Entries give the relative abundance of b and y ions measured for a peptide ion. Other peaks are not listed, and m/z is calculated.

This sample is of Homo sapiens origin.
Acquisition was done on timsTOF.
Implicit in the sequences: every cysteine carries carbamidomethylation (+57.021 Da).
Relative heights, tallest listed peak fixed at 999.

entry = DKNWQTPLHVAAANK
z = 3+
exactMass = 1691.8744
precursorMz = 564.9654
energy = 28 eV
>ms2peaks
pico m/z 244.129, int. 338 (b2)
pico m/z 261.156, int. 299 (y2)
pico m/z 358.172, int. 367 (b3)
pico m/z 460.769, int. 179 (y9++)
pico m/z 474.267, int. 222 (y5)
pico m/z 511.293, int. 463 (y10++)
pico m/z 560.780, int. 483 (b9++)
pico m/z 573.336, int. 261 (y6)
pico m/z 575.322, int. 999 (y11++)
pico m/z 610.315, int. 372 (b10++)
pico m/z 645.833, int. 463 (b11++)
pico m/z 668.362, int. 565 (y12++)
pico m/z 681.352, int. 709 (b12++)
pico m/z 710.394, int. 183 (y7)
pico m/z 716.870, int. 622 (b13++)
pico m/z 725.383, int. 719 (y13++)
pico m/z 773.358, int. 299 (b6)
pico m/z 773.892, int. 463 (b14++)
pico m/z 823.478, int. 164 (y8)
pico m/z 920.531, int. 859 (y9)
pico m/z 983.495, int. 265 (b8)
pico m/z 1021.579, int. 222 (y10)
pico m/z 1149.637, int. 130 (y11)
END

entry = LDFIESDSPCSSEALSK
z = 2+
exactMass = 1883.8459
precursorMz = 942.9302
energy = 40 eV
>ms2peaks
pico m/z 347.229, int. 722 (y3)
pico m/z 376.187, int. 722 (b3)
pico m/z 418.266, int. 999 (y4)
pico m/z 489.271, int. 646 (b4)
pico m/z 547.309, int. 269 (y5)
pico m/z 618.313, int. 235 (b5)
pico m/z 705.345, int. 621 (b6)
pico m/z 721.373, int. 546 (y7)
pico m/z 820.372, int. 495 (b7)
pico m/z 881.403, int. 646 (y8)
pico m/z 907.404, int. 999 (b8)
pico m/z 978.456, int. 369 (y9)
pico m/z 1065.488, int. 243 (y10)
pico m/z 1180.515, int. 487 (y11)
pico m/z 1251.520, int. 420 (b11)
pico m/z 1267.547, int. 730 (y12)
pico m/z 1396.590, int. 269 (y13)
pico m/z 1509.674, int. 327 (y14)
pico m/z 1651.716, int. 646 (b15)
END

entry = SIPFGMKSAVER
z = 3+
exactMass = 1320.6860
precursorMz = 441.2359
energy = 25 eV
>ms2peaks
pico m/z 201.123, int. 434 (b2)
pico m/z 202.119, int. 181 (y3++)
pico m/z 298.176, int. 999 (b3)
pico m/z 410.721, int. 666 (y7++)
pico m/z 474.267, int. 608 (y4)
pico m/z 561.292, int. 890 (y10++)
pico m/z 561.299, int. 956 (y5)
pico m/z 820.435, int. 391 (y7)
END

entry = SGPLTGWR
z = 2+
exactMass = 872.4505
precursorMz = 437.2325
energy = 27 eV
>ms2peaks
pico m/z 242.114, int. 125 (b3)
pico m/z 361.198, int. 64 (y2)
pico m/z 418.220, int. 163 (y3)
pico m/z 456.245, int. 69 (b5)
pico m/z 519.267, int. 999 (y4)
pico m/z 632.352, int. 806 (y5)
pico m/z 729.404, int. 234 (y6)
pico m/z 786.426, int. 97 (y7)
END